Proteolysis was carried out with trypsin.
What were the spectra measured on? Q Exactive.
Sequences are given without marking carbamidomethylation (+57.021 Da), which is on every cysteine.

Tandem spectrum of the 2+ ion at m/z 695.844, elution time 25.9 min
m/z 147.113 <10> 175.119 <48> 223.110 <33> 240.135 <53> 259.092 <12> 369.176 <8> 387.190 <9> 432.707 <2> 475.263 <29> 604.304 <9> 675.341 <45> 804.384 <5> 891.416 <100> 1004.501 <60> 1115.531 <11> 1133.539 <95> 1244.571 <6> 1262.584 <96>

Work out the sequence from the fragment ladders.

Given a precursor m/z of 695.844 and a charge of 2+, the neutral mass equals 1389.673 Da.

y-ion ladder, read starting at the C-terminus, from H2O plus a proton (19.018):
y1 175.119: +156.101 = R
y(n) 475.263: +300.144 = an unassigned stretch
y(n) 604.304: +129.041 = E
y(n) 675.341: +71.037 = A
y(n) 804.384: +129.043 = E
y(n) 891.416: +87.032 = S
y(n) 1004.501: +113.085 = L/I
y(n) 1133.539: +129.038 = E
y(n) 1262.584: +129.045 = possibly E
From the final y ion to the whole peptide (MH+): 128.10 = K

b fragments, read from the N-terminus, starting with one proton (1.007):
b(n) 387.190: +386.183 = an unassigned stretch
b(n) 1115.531: +728.341 = an unassigned stretch
Beyond the last b ion, up to the whole peptide (MH+, less water): 257.14 = a gap that may be E + K, or R + T (this step gives no order)

Joining the ladders at b 1115.531 and y 475.263: 199.11 = a gap that may be A + Q (this step gives no order)
Joining the ladders at b 1115.531 and y 175.119: 101.04 = T

That gives K<gap 129.045>ELSEAE<gap 199.11>TR; these steps do not settle the rest. L is written for L/I.

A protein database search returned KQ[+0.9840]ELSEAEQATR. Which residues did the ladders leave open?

129.045 Da is Q[+0.9840], whose residues add up to 129.043.
199.11 Da is QA, whose residues add up to 199.096.
Whole peptide: calculated 1389.674 Da, measured 1389.673.

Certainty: 98%
Fragment annotation:
  175.12 y1
  240.14 b2-H2O
  259.09 int. Q[+0.9840]E
  369.18 b3-H2O
  387.19 b3
  475.26 y4
  604.30 y5
  675.34 y6
  804.38 y7
  891.42 y8
  1004.50 y9
  1115.53 b10
  1133.54 y10
  1244.57 y11-H2O
  1262.58 y11